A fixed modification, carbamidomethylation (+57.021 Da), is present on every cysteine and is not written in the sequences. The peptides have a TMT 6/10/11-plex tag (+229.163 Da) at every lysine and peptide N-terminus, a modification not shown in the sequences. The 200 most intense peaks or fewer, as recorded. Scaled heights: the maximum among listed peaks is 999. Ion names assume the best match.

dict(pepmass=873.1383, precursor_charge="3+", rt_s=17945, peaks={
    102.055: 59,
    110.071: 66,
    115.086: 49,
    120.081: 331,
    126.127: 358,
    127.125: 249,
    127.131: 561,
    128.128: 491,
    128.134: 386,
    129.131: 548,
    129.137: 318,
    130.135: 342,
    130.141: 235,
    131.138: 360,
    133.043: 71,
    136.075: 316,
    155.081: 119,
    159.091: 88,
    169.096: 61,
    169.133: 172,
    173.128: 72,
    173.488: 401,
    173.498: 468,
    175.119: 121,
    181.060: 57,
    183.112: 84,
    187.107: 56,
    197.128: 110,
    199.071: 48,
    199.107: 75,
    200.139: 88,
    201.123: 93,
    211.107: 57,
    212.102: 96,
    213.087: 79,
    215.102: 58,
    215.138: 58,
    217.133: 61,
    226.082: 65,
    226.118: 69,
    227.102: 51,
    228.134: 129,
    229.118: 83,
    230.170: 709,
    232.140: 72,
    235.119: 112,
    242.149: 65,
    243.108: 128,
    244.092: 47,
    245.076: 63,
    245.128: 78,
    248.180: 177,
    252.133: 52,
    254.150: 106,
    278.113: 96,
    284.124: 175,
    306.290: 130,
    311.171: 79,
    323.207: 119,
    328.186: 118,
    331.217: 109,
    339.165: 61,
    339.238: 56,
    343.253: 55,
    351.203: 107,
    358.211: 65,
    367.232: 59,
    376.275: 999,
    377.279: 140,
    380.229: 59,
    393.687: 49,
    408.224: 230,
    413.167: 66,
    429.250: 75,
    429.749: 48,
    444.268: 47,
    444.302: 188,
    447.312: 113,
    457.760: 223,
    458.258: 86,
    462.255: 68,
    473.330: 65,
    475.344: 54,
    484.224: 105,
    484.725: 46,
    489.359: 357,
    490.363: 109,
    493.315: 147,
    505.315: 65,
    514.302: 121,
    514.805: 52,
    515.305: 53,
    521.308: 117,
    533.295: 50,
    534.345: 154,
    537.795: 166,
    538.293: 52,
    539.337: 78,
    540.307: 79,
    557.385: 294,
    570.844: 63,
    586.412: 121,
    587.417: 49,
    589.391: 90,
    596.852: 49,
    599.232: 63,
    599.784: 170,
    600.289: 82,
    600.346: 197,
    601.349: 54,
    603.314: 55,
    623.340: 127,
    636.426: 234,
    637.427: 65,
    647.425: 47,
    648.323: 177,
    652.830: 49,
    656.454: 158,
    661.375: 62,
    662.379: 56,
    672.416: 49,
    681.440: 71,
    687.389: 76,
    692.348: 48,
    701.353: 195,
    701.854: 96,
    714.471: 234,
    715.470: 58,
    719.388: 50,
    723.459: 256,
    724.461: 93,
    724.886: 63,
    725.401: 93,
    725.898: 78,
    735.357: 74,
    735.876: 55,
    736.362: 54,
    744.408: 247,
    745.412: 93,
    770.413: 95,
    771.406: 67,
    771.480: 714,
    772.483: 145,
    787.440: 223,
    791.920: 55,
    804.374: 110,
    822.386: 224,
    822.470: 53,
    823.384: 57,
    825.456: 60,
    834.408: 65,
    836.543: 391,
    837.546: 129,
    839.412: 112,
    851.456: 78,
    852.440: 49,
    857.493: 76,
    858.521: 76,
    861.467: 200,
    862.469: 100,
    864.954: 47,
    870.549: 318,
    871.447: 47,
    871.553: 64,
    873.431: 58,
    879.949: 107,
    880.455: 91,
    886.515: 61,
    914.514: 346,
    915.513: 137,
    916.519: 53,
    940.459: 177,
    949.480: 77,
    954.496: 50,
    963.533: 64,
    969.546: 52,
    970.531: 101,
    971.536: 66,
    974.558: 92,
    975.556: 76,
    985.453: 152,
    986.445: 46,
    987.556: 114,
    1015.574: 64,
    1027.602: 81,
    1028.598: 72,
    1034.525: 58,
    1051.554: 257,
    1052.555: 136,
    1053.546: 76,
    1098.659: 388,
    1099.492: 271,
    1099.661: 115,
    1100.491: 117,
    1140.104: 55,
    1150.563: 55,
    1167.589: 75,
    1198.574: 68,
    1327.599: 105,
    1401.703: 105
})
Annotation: 376.275: y(1); 489.359: y(2); 636.426: y(3); 723.459: y(4); 836.543: y(5); 719.388: y(17) 3+; 331.217: b(1); 462.255: b(2); 533.295: b(3); 648.323: b(4); 735.357: b(5); 822.386: b(6); 985.453: b(7); 1099.492: b(8); 1327.599: b(10); 804.374: b(6)-H2O; 328.186: int(VEV); 102.055: immonium E; 120.081: immonium F; 136.075: immonium Y; 230.170: tag ion; 126.127: tag reporter; 127.125: tag reporter; 127.131: tag reporter; 128.128: tag reporter; 128.134: tag reporter; 129.131: tag reporter; 129.137: tag reporter; 130.135: tag reporter; 130.141: tag reporter; 131.138: tag reporter; 377.279: y(1) isotope; 490.363: y(2) isotope; 637.427: y(3) isotope; 724.461: y(4) isotope; 736.362: b(5) isotope; 823.384: b(6) isotope; 837.546: y(5) isotope; 1100.491: b(8) isotope
Peptide: TMADSSYNVEVQNILSFLK (confident, 99%)
Mods: only the fixed ones
Explained intensity: 37%
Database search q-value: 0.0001
Precursor neutral mass: 2616.393 Da
Stretches of unproven order: V9-E10, V11-I14

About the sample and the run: Material from Sus scrofa domesticus was analysed. Protease for the digest: trypsin. MS2 spectra: HCD, acquired on Orbitrap Fusion.